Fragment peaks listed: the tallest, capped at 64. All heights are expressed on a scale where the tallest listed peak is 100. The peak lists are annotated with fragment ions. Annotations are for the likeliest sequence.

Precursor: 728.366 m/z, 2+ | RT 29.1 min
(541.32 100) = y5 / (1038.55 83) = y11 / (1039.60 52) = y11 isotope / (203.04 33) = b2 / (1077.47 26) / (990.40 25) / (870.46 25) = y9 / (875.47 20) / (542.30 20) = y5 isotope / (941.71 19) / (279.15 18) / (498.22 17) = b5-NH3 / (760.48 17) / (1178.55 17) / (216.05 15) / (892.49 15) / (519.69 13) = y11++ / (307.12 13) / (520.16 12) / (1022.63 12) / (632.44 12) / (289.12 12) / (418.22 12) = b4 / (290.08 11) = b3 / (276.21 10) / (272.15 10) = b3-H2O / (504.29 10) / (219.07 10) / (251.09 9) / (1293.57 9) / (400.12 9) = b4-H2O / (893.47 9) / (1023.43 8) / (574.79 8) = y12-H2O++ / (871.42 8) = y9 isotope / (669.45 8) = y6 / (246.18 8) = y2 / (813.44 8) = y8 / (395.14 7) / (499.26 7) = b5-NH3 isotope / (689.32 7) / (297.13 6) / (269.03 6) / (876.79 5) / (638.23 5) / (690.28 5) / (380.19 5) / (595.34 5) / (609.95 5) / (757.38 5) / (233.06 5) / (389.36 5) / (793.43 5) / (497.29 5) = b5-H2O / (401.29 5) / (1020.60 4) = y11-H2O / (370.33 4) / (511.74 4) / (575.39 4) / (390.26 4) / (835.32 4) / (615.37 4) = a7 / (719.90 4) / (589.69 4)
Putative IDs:
1. MASQPAGGSKPPTVQ (confidence 99%)
Chemical formula: C61H102N18O21S
Calculated monoisotopic mass: 1454.7188 Da
Intensity explained: 52%
Precursor neutral mass: 1454.717 Da
Cleavage: one end was not made by the enzyme
Order taken from the database: M1-A2, P5-A6, G8-S9, P11-T13, V14-Q15

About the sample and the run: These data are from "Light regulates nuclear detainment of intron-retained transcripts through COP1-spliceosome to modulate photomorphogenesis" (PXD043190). Organism(s): Arabidopsis thaliana. Recorded for this sample: genotype: DCS6 overexpression (YFP tag); treatment: immunoprecipitation bait DCS6 (YFP tag). The protein sample was treated with trypsin for digestion. Spectra from Orbitrap Fusion, fragmentation method HCD. The fragment scans are low resolution (about ±0.5 m/z).